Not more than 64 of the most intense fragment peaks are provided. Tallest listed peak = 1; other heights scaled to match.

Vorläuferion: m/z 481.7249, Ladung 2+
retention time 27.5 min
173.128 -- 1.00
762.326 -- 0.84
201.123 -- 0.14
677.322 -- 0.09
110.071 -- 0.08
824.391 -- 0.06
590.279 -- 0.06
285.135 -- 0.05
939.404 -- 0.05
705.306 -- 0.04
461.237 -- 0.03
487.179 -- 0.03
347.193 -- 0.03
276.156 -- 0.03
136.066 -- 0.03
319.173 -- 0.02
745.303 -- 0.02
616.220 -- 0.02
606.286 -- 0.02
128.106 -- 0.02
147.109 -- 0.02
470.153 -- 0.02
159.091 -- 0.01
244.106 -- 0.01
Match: SIGDENAEK 0.99
Mods: none | Elemental formula: C38H63N11O18 | Calculated monoisotopic mass: 961.4353 Da | Share of listed intensity explained: 81% | Cleavages seen: 6 of 8 | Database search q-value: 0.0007 | From protein: F-BAR domain-containing protein (HPBE_LOCUS9834, A0A3P7ZEG5) | Neutral mass: 961.435 Da | Order taken from the database: S1-I2, E8-K9
Annotation: a2 at 173.13 | y7 at 762.33 | b2 at 201.12 | y5 at 590.28 | y6 at 705.31 | y4 at 461.24 | y3 at 347.19 | y2 at 276.16 | y7-NH3 at 745.30

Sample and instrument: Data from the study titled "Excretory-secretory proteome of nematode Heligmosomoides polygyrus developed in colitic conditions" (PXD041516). Sampled organism(s): Heligmosomoides polygyrus bakeri. Conditions of this sample: material: excretory-secretory products; time: L4 stage (6 days post infection). Protease for the digest: trypsin. The experiment used LTQ Orbitrap Elite as its mass spectrometer.